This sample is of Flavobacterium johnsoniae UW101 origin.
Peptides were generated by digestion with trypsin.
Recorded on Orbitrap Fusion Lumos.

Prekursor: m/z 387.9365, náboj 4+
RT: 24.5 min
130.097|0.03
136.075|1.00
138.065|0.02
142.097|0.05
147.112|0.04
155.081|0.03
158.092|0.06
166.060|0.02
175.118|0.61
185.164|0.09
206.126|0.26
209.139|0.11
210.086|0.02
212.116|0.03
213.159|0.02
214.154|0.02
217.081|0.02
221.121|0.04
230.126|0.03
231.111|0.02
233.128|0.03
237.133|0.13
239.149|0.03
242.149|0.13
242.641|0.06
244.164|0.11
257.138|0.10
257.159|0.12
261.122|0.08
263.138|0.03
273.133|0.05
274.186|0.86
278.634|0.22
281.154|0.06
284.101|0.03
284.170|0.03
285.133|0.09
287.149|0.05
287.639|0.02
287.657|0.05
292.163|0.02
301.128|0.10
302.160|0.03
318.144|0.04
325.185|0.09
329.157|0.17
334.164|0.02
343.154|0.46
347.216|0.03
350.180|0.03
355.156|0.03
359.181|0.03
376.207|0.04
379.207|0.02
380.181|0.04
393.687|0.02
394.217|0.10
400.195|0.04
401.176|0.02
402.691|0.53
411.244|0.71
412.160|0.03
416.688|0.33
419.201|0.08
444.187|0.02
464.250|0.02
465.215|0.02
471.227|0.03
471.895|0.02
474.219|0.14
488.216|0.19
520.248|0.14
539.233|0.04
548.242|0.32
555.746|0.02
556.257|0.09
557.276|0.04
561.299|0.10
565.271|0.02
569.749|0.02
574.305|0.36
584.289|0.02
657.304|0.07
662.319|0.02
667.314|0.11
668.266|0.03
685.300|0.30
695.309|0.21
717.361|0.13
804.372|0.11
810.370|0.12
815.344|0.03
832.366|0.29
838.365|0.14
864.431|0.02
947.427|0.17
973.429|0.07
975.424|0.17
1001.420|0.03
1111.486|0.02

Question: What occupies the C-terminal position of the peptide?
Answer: Arginine [R].

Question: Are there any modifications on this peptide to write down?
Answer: Yes, record methylation on E7.

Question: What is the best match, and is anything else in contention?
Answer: HFRDEFE(+14.02)YHVR (confidence 90%)

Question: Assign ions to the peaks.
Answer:
136.075: immonium Y
274.186: y2
411.244: y3
175.118: y1
343.154: b5 2+
574.305: y4
416.688: b6 2+
548.242: FRDE internal
685.300: b5
832.366: b6
206.126: y3 2+
278.634: b4 2+
488.216: b7 2+
975.424: b7
947.427: a7
237.133: HV internal
717.361: y5
257.159: y2-NH3
209.139: HV-CO internal
804.372: a6
394.217: y3-NH3
301.128: YH internal
257.138: a2
285.133: b2
556.257: b4
419.201: FRD internal
657.304: a5
158.092: y1-NH3
287.657: y4 2+
273.133: YH-CO internal
539.233: b4-NH3
557.276: y4-NH3
400.195: YHV internal
221.121: b3 2+
471.227: y10 3+
815.344: b6-NH3
350.180: y5-H2O 2+
212.116: b3-H2O 2+
401.176: RDE internal
444.187: E(+14.02)YH internal
864.431: y6
569.749: b8 2+

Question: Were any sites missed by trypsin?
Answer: Uncut after R3; total 1.

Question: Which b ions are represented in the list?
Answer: b2, b3, b4, b5, b6, b7 and b8.

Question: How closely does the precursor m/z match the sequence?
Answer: m/z (calc) = 387.9390; error = -6.5 ppm.